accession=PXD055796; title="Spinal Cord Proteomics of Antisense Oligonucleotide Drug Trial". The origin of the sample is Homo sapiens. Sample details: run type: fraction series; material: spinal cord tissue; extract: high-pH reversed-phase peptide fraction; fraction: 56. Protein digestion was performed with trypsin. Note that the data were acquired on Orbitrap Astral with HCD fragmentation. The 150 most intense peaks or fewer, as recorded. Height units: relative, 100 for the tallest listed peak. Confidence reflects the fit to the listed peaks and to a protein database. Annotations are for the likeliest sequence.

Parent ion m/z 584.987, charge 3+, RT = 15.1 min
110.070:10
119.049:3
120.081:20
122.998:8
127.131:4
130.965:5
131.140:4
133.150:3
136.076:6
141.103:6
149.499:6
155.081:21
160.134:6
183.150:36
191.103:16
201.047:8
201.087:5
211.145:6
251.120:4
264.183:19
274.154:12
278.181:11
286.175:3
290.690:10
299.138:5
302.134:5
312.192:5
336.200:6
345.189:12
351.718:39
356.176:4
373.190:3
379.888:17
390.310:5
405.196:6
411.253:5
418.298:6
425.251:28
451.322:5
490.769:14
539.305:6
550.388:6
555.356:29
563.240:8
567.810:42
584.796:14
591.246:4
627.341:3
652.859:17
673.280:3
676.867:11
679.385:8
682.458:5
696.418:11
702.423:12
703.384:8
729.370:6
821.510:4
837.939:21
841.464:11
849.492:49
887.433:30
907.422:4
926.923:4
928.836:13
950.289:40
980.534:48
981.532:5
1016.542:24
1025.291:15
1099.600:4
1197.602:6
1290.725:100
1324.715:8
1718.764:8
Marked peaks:
191.103 y2 +TA
418.298 b1 +[+304.2071]-L
555.356 b2 +H
278.181 b2++
702.423 b3 +F
351.718 b3++
849.492 b4 +F
425.251 b4++
980.534 b5 +M
490.769 b5++
539.305 b6++ +P
567.810 b7++ +G
676.867 b9++ +FA
286.175 y3-H2O
390.310 a1
312.192 int PLT
563.240 int HFFM
110.070 imm. H
120.081 imm. F
127.131 reporter
131.140 reporter
133.150 reporter
981.532 b5 isotope
Assignment: [+304.2071]-LHFFMPGFAPLTA
Certainty: 99%
Chemical formula: C80[13C]7H126N16[15N]2O18S | Explained intensity: 38% | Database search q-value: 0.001 | Measured neutral mass: 1751.939 Da | Termini: one end was not made by the enzyme